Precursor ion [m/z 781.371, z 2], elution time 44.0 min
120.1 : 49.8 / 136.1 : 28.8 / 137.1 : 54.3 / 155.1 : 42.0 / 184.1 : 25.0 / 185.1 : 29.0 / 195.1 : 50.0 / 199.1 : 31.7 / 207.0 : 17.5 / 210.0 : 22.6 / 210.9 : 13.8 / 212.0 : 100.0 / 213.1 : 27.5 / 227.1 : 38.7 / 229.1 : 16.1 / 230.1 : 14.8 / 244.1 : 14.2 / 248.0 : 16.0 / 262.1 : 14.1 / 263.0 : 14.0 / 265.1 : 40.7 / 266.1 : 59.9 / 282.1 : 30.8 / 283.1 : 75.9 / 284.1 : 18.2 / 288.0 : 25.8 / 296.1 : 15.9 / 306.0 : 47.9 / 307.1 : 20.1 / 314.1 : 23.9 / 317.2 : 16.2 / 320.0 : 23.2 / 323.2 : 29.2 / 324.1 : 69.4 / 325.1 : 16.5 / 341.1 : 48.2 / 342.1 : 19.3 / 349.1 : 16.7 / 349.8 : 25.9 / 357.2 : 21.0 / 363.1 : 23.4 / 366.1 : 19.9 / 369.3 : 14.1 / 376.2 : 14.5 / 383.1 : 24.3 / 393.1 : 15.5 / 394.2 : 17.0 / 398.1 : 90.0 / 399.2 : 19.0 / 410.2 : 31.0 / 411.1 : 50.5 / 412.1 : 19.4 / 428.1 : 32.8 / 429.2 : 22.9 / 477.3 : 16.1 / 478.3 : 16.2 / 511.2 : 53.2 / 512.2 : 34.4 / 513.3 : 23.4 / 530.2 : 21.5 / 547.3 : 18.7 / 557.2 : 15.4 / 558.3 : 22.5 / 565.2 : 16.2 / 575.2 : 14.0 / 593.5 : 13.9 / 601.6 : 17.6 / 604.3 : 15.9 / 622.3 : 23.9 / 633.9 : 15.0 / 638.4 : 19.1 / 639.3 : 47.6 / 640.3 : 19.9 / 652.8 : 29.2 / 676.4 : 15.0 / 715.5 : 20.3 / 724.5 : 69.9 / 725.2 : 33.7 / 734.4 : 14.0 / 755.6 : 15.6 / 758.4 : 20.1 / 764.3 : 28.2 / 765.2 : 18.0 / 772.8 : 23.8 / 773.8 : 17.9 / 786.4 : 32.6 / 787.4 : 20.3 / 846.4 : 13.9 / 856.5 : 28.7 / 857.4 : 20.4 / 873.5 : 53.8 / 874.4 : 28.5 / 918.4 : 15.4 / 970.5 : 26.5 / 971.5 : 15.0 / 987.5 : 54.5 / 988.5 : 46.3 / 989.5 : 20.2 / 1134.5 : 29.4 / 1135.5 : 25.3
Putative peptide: NPESFNSFQIDQK(+8.01)
Certainty: very strong, 99%
Other possibilities: none
Calculated mass: 1560.7300 Da
Matched intensity: 50%
Cleavages seen: 12 of 12
Fragment ions:
  120.1 immonium F
  137.1 y1-H2O+
  155.1 y1+
  184.1 a2+
  195.1 b2-NH3+
  212.0 b2+
  265.1 y2-H2O+
  283.1 y2+
  323.2 b3-H2O+
  324.1 b3-NH3+
  341.1 b3+
  398.1 y3+
  399.2 y3+ isotope
  410.2 b4-H2O+
  411.1 b4-NH3+
  412.1 b4-NH3+ isotope
  428.1 b4+
  511.2 y4+
  547.3 a5+
  557.2 b5-H2O+
  558.3 b5-NH3+
  575.2 b5+
  622.3 y5-NH3+
  639.3 y5+
  640.3 y5+ isotope
  724.5 y12++
  786.4 y6+
  787.4 y6+ isotope
  873.5 y7+
  874.4 y7+ isotope
  970.5 y8-NH3+
  971.5 y8-NH3+ isotope
  987.5 y8+
  1134.5 y9+
  1135.5 y9+ isotope

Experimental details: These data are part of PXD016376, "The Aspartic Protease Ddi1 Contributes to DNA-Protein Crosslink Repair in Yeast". The sample is from Saccharomyces cerevisiae. Protease: trypsin. Instrument: Orbitrap Fusion; fragmentation: HCD. Fragments were measured at unit resolution, so match them within 0.5 m/z.